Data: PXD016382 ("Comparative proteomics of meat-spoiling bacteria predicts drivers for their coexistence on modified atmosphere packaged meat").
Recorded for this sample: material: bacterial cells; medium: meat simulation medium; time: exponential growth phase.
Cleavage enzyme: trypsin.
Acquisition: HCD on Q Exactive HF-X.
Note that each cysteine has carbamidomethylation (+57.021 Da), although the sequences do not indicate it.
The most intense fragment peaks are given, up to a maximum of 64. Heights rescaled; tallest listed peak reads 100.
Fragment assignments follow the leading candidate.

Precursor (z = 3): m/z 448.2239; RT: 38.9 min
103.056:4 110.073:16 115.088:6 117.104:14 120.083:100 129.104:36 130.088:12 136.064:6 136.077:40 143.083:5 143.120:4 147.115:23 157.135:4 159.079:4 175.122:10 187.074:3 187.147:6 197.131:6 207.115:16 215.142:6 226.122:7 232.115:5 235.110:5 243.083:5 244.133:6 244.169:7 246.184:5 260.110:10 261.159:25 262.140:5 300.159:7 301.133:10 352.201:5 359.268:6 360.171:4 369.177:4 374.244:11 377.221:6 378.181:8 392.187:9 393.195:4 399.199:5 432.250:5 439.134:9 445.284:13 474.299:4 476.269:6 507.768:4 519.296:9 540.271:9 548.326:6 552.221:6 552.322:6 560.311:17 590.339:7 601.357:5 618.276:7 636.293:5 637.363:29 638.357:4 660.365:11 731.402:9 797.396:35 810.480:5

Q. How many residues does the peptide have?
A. 11 residues.

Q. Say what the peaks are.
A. {"y1": 147.115, "y2": 261.159, "y3": 374.244, "y4": 445.284, "y5": 560.311, "y10+++": 399.199, "y1-H2O": 129.104, "y1-NH3": 130.088, "y2-NH3": 244.133, "b5-H2O": 618.276, "internal DAI": 300.159, "imm. H": 110.073, "imm. F": 120.083, "imm. Y": 136.077}

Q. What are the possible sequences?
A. FYHSTFDAINK
How sure: firm
Looks chimeric with: VCYDLVK (2+), giving y2 246.184, b2 260.110, y3 359.268, y4 474.299, y5 637.363, y6 797.396